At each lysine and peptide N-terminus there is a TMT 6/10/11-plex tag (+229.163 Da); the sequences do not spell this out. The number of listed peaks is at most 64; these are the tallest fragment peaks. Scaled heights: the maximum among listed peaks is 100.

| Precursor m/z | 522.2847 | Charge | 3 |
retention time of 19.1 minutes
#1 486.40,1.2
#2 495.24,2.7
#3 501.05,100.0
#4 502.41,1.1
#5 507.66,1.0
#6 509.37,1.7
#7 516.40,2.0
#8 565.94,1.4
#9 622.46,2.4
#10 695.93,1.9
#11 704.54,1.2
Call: NRETASELLM(+15.99)R
Certainty: 90%
Chemical formula: C61[13C]4H114N19[15N]O22S | Calculated mass: 1563.8242 Da | Mass error: +5.2 ppm | Intensity explained: 2% | Bond coverage: 1 of 10 | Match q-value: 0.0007 | Protein match: Spectrin beta chain, non-erythrocytic 1 (SPTBN1, Q01082) | Species: Homo sapiens | Measured neutral mass: 1563.832 Da | Order not shown by the fragments: N1-L9, M10-R11
Marked peaks: 622.46 b9++

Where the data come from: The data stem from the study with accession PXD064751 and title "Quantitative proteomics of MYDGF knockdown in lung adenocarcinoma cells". The sample analysed here came from Homo sapiens. The peptides result from digestion with trypsin. Instrument: Orbitrap Fusion Lumos, CID. Fragment m/z values are accurate only to about 0.5.